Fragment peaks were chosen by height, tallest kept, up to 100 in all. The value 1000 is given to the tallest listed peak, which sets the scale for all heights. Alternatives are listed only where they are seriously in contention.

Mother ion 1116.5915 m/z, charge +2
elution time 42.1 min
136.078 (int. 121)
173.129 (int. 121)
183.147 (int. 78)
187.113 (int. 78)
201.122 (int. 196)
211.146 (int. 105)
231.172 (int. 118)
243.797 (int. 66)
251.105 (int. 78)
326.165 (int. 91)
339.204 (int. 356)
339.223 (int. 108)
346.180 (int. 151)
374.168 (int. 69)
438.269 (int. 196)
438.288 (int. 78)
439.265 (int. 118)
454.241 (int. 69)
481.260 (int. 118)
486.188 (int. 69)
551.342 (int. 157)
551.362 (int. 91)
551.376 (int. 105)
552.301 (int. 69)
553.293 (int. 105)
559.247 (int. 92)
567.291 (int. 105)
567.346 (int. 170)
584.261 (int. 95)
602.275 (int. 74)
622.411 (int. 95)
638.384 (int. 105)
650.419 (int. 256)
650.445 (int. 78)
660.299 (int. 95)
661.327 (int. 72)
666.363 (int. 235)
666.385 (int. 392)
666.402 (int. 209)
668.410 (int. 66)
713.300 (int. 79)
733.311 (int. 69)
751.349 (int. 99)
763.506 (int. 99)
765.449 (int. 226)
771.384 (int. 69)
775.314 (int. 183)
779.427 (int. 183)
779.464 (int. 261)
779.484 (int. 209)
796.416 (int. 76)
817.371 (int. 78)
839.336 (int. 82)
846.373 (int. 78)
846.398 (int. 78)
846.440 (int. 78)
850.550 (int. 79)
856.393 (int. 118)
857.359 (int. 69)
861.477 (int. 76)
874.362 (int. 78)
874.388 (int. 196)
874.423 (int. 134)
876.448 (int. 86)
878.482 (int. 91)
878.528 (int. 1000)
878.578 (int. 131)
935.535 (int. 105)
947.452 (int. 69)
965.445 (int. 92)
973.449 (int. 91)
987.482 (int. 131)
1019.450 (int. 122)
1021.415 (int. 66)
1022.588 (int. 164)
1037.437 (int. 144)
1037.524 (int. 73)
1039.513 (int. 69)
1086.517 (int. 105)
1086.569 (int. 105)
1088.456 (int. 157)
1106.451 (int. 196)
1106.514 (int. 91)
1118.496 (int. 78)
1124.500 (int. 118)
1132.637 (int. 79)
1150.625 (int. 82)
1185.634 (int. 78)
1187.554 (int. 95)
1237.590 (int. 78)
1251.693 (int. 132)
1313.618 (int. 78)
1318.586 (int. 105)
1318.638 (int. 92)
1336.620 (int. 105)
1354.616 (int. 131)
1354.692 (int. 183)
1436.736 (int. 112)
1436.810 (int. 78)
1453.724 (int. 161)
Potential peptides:
1. LDPLQVLVGSQTGQTDVYSIV - confident, 99%
Mods: none
Molecular formula: C99H162N24O34
Explained intensity: 39%
Bonds covered: 13 of 20
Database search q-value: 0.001
Interpreted peaks:
- 878.53: b8
- 666.39: b6
- 339.20: internal-PLQ
- 779.46: b7
- 650.42: internal-PLQVLV
- 201.12: a2
- 438.27: internal-PLQV
- 1022.59: b10
- 1453.72: y14
- 1251.69: b12
- 1354.62: y13
- 136.08: Y immonium
- 231.17: y2
- 439.27: b4
- 481.26: y4
- 1436.74: y14-NH3
- 567.29: b5
- 638.38: a6
- 935.54: b9
- 1336.62: y13-H2O
- 326.17: b3
- 551.36: internal-PLQVL
- 1150.63: b11
- 850.55: a8
- 1132.64: b11-H2O
- 1436.81: b14
- 796.42: y7
- 861.48: b8-NH3
- 374.17: internal-GSQT

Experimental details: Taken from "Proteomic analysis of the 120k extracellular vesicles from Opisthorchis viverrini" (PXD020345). Sample organism: Opisthorchis viverrini. The sample: material: 120k extracellular vesicles from adult worm excretory/secretory products; medium: RPMI 1640 with 1% glucose; extract: intravesicular cargo proteins (sonication release); fraction: gel slice 5. Digestion protease: trypsin. The instrument used was TripleTOF 6600.